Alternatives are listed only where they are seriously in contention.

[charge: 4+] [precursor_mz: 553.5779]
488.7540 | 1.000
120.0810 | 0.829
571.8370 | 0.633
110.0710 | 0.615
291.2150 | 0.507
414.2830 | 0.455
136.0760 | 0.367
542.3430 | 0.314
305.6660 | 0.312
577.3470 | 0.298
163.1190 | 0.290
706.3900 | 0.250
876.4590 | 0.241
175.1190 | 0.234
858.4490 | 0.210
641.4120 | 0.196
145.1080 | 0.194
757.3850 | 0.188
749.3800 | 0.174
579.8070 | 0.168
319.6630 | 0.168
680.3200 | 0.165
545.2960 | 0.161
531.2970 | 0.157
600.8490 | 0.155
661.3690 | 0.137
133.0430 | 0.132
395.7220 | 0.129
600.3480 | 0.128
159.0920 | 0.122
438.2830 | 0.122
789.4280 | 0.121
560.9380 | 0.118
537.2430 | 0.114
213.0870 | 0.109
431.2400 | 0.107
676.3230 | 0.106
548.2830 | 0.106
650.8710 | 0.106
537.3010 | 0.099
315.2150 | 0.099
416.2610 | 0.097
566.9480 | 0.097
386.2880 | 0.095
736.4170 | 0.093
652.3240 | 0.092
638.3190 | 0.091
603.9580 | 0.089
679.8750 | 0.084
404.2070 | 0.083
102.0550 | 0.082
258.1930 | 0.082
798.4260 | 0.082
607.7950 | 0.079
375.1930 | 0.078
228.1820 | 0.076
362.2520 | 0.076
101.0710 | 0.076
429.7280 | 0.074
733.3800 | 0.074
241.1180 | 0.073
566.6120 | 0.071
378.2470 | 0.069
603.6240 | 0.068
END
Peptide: [+144.1021]-LGVQVVITDPEK[+144.1021]LDQIR, very strong
PTMs: an iTRAQ 4-plex tag on the N-terminus and an iTRAQ 4-plex tag on K12
Monoisotopic mass: 2210.2878 Da
Precursor error: -2.4 ppm
Bonds covered: 10 of 16
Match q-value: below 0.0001
Source protein: T-complex protein 1 subunit alpha (Tcp1, P11983)
Protein's organism: Mus musculus
Fragment matches:
y8 2+ 571.8370
b3 414.2830
b4 542.3430
y1 175.1190
b5 641.4120
tag ion 145.1080
b2 315.2150
y3 416.2610
a3 386.2880
y11 2+ 736.4170
y10 2+ 679.8750
E immonium 102.0550
b1 258.1930
Q immonium 101.0710

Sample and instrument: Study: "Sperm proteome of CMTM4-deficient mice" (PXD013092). Organism: Mus musculus. Experimental condition: material: sperm; itraq mix: Cmtm4 knockout and wild type. Peptides were generated by digestion with trypsin. Analysis was carried out on Q Exactive.